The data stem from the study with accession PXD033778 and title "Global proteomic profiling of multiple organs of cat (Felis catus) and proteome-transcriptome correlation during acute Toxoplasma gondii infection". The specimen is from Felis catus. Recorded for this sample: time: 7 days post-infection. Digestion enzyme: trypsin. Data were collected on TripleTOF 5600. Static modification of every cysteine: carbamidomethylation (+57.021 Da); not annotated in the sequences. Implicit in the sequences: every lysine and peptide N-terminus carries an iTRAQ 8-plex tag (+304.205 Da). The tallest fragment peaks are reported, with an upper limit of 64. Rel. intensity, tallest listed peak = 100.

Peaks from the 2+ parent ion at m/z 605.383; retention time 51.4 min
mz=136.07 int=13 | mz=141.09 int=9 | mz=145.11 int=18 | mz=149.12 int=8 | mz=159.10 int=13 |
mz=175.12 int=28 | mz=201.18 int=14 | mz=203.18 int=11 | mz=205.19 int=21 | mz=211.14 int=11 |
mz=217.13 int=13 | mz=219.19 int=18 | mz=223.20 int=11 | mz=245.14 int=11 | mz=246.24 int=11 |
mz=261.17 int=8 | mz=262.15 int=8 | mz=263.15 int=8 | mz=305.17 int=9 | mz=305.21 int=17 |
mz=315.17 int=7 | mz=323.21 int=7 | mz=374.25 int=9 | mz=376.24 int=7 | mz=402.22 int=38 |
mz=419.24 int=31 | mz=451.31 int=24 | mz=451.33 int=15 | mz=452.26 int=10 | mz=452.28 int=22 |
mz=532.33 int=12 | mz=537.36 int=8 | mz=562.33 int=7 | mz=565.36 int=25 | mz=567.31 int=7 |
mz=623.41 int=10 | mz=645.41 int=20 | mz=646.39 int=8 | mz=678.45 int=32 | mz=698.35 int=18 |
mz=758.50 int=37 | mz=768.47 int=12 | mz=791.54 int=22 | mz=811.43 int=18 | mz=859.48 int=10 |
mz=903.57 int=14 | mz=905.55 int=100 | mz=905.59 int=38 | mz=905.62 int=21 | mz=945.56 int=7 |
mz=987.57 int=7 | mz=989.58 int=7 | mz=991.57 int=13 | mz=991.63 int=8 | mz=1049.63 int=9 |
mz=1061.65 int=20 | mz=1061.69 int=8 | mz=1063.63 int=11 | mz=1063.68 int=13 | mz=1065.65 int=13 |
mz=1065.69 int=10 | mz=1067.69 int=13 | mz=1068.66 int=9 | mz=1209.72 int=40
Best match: FLLLPFR [confident, 98%]
Elemental formula: C54[13C]7H96N13[15N]O11
Theoretical neutral mass: 1208.7588 Da
Matched intensity: 25%
Bond coverage: 5 of 6
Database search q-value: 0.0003
Taxon: Felis catus
Observed mass: 1208.751 Da
Residues the ladder does not order: P5-F6
Peaks accounted for:
175.12: y1+
305.17: y2-NH3+
323.21: y5++
402.22: y3-NH3+
419.24: y3+
452.28: b1+
532.33: y4+
645.41: y5+
678.45: b3+
758.50: y6+
791.54: b4+